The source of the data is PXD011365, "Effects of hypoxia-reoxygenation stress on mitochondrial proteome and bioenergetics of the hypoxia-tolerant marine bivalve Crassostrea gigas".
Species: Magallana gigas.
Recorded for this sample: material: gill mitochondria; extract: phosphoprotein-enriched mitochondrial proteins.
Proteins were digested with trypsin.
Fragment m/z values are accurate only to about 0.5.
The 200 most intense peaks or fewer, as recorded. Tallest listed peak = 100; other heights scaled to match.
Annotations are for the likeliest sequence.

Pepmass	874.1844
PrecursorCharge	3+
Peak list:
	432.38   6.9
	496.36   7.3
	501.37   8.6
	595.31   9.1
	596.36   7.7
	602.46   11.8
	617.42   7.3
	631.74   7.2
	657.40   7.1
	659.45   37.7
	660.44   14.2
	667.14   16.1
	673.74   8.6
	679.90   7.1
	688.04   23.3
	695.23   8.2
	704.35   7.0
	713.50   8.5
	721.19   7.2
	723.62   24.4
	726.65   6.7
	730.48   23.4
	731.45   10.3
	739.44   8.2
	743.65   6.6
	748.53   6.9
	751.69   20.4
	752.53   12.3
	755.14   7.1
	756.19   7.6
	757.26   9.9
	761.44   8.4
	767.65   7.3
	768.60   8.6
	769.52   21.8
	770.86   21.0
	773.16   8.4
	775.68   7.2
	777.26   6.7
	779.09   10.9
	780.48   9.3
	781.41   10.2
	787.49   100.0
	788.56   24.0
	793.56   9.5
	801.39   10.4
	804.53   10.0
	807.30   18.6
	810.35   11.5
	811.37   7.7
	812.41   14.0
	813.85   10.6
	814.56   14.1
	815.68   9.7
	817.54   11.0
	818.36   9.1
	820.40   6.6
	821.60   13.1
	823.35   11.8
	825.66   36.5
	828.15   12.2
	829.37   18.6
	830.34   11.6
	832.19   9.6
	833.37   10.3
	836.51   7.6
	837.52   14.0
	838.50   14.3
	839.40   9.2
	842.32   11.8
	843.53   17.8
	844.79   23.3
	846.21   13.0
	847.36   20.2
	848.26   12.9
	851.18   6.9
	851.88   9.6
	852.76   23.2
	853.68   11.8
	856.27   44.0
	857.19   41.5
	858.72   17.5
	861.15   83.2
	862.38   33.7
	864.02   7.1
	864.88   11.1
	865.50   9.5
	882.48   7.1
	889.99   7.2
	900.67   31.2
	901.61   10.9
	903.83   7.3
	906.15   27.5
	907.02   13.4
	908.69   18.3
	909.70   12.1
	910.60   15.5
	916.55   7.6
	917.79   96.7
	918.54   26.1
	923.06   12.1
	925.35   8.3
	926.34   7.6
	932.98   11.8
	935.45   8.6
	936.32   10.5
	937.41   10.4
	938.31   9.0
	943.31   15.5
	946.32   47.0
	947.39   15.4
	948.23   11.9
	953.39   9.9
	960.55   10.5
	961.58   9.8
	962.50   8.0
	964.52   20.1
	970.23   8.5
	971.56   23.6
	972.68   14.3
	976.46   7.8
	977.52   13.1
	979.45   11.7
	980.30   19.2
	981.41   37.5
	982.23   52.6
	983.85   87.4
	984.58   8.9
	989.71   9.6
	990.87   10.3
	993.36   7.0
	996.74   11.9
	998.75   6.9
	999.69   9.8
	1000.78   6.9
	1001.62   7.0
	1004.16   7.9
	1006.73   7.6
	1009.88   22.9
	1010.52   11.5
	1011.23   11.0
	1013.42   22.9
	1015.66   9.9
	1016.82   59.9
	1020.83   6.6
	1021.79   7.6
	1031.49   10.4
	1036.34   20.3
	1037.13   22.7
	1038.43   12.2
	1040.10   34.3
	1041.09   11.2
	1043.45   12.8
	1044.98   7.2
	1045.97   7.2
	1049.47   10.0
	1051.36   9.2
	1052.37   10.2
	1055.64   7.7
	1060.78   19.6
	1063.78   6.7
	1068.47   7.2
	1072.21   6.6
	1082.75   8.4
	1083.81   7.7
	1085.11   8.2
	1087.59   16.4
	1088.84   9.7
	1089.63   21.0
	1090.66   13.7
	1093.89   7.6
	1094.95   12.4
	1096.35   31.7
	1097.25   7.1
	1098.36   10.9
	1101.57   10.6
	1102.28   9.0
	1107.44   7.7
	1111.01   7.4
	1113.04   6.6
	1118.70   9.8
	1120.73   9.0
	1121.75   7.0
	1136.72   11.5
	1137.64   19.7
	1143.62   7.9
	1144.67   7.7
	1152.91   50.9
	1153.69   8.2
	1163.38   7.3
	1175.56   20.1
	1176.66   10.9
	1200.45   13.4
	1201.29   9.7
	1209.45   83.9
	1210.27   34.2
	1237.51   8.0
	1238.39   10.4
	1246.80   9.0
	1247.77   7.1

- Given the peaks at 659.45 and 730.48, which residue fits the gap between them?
  The two peaks differ by 71.03; this matches alanine (A), residue mass 71.04.

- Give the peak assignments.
  501.37: y5+; 602.46: y6+ +T; 659.45: y7+ +G; 730.48: y8+ +A; 787.49: y9+ +G; 900.67: y10+ +L; 971.56: y11+ +A; 1118.70: y12+ +F; 1246.80: y14+ +AG; 723.62: b13++; 825.66: b15++ +GF; 861.15: b16++ +A; 917.79: b17++ +L; 946.32: b18++ +G; 981.41: b19++ +A; 1060.78: b21++ +GT; 1096.35: b22++ +A; 1152.91: b23++ +L; 1209.45: b24++ +L; 660.44: y7+ isotope; 731.45: y8+ isotope; 788.56: y9+ isotope; 901.61: y10+ isotope; 972.68: y11+ isotope; 1247.77: y14+ isotope

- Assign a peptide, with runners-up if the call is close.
  VRPTALLPLWNIAGFALGAGTALLGK (0.99)

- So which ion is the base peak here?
  m/z 787.49 is labelled y9+, which refers to the last 9 residues (GAGTALLGK), charge 1+.

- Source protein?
  5-demethoxyubiquinone hydroxylase, mitochondrial (CGI_10008420, K1QQZ7), residues 84 to 109 (not unique: other genes encoding it, 2).